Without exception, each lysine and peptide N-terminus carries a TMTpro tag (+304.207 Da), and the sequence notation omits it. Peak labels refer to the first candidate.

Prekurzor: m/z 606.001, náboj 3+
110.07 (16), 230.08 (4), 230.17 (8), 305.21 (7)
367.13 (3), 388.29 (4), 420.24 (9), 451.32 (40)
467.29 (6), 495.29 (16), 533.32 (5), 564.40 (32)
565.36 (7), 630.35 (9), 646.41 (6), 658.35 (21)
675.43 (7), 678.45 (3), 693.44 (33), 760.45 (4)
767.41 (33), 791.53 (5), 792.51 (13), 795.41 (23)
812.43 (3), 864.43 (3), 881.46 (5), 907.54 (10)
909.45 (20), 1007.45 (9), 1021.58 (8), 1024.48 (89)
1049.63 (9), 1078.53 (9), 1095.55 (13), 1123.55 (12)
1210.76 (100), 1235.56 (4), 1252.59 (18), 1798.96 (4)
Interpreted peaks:
* 110.07 = immonium H
* 230.08 = internal ND
* 305.21 = whole tag
* 367.13 = internal HND
* 451.32 = y1
* 467.29 = a1
* 495.29 = b1
* 564.40 = y2
* 630.35 = a2
* 658.35 = b2
* 675.43 = y3-H2O
* 693.44 = y3
* 767.41 = a3
* 792.51 = y4
* 795.41 = b3
* 881.46 = a4
* 907.54 = y5
* 909.45 = b4
* 1007.45 = b5-NH3
* 1021.58 = y6
* 1024.48 = b5
* 1095.55 = a6
* 1123.55 = b6
* 1235.56 = b7-NH3
* 1252.59 = b7
Peptide call: W[+3.9949]YHNDVELK, probability 90%
Bonds covered: 8 of 8 | Source protein: Titin (Ttn, A2ASS6) | Location: 2305-2313 | Species: Mus musculus | Order not fixed by the main ion series: none

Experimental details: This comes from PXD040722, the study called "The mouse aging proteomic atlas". Species: Mus musculus. The sample: strain: C57BL/6J; genotype: wild type; mixed in run: ages 6, 15, 24 and 30 months. The proteins had been digested by trypsin. The peptides were measured on Orbitrap Fusion Lumos.